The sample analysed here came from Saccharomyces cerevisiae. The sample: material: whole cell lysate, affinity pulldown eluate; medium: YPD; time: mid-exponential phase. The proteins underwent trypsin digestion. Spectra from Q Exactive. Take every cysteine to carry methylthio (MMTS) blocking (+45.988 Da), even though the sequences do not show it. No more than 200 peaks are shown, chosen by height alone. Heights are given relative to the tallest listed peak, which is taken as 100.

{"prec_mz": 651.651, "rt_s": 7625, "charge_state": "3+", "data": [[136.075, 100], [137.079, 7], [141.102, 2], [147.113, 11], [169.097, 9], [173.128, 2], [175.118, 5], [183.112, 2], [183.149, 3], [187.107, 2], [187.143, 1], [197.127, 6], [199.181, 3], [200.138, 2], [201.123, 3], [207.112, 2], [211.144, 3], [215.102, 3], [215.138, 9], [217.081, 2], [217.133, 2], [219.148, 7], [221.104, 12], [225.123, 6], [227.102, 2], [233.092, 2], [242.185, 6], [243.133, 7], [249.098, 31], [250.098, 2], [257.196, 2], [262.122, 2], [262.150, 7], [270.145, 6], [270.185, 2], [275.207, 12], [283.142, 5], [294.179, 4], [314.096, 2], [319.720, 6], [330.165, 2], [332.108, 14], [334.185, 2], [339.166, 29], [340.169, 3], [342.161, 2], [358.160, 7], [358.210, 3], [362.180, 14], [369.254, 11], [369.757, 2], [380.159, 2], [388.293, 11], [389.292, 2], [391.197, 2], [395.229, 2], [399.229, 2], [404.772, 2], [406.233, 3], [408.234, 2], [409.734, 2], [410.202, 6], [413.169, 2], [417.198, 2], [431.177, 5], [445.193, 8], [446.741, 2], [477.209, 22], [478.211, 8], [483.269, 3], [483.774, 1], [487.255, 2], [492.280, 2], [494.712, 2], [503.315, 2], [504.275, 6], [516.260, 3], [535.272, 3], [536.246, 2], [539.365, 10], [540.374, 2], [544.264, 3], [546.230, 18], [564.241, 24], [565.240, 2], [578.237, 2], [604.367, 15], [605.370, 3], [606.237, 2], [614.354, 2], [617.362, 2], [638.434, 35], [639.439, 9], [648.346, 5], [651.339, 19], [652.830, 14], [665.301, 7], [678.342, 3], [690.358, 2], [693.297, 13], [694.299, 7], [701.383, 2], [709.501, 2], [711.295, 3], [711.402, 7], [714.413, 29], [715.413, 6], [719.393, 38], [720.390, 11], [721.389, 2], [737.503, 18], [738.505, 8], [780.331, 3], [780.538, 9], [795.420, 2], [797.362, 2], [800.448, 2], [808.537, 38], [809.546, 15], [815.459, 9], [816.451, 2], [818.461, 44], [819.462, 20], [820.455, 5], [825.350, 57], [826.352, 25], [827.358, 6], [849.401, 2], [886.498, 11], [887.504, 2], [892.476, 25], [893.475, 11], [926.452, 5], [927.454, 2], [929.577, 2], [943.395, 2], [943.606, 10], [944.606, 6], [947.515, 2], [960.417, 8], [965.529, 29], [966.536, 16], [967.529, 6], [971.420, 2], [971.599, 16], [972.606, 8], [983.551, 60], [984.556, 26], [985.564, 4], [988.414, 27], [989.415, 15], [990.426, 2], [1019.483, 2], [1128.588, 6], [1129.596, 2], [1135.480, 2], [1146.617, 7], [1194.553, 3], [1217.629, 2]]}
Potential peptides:
1. (pyro)-QHLDSFNYFVDTDLKK: 99%
Formula: C90H129N21O28
Calculated monoisotopic mass: 1951.9316 Da
Matched intensity: 50%
Source protein: DNA-directed RNA polymerase III subunit RPC2 (RET1, P22276)
Measured neutral mass: 1951.931 Da
Residues the ladder does not order: Q1-H2, F6-N7
Peak identities: 136.075 Y immonium, 137.079 Y immonium isotope, 147.113 y1, 187.107 int(VD-CO), 215.102 int(VD), 217.081 int(DT), 221.104 a2, 242.185 int(LK), 249.098 b2, 250.098 b2 isotope, 257.196 y2-H2O, 275.207 y2, 314.096 int(DTD-H2O), 330.165 int(TDL), 332.108 int(DTD), 334.185 a3, 362.180 b3, 388.293 y3, 389.292 y3 isotope, 409.734 y7 2+, 431.177 int(VDTD), 445.193 int(DTDL), 477.209 b4, 478.211 b4 isotope, 483.269 y8 2+, 483.774 y8 2+ isotope, 494.712 b8 2+, 503.315 y4, 536.246 a5, 546.230 b5-H2O, 564.241 b5, 565.240 b5 isotope, 604.367 y5, 605.370 y5 isotope, 693.297 b6-H2O, 694.299 b6-H2O isotope, 701.383 y6-H2O, 719.393 y6, 720.390 y6 isotope, 721.389 y6 2nd isotope, 797.362 a7, 800.448 y7-H2O, 818.461 y7, 819.462 y7 isotope, 825.350 b7, 826.352 b7 isotope, 827.358 b7 2nd isotope, 947.515 y8-H2O, 960.417 a8, 965.529 y8, 966.536 y8 isotope, 988.414 b8, 989.415 b8 isotope, 990.426 b8 2nd isotope, 1128.588 y9, 1129.596 y9 isotope, 1135.480 b9
Another precursor seems to contribute: RIAVVVVAYPATPLIESR, charge 3, m/z 652.05; its peaks: 175.118 y1, 262.150 y2, 504.275 y4, 539.365 b5, 617.362 y5, 638.434 b6, 714.413 y6, 737.503 b7, 808.537 b8, 815.459 y7, 886.498 y8, 971.599 b9, 983.551 y9, 1146.617 y10